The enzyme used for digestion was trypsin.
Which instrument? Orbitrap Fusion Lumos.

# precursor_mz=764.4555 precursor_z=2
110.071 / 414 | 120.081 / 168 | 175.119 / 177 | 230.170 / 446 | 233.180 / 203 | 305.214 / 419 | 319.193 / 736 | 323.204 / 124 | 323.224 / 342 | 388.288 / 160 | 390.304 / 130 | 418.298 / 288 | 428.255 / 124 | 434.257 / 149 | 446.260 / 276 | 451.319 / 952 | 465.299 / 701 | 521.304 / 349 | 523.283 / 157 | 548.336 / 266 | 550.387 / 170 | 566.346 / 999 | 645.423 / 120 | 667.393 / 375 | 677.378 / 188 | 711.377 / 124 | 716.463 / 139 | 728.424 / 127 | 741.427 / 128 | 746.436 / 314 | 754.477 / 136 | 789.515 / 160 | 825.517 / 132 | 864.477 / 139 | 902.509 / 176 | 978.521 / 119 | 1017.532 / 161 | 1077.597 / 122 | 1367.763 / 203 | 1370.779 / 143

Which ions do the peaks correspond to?
y1 +K[+304.2071] (451.319), y2 +V (550.387), b1 +[+304.2071]-W[+31.9898] (523.283), b4 +LLD (864.477), b5 +N (978.521), b6 +V (1077.597), whole tag (305.214)

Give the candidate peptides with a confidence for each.
* [+304.2071]-W[+31.9898]LLDNVK[+304.2071]: 90%

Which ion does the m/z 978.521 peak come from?
That's b5 at m/z 978.521, in other words the first 5 residues (WLLDN), charge 1+.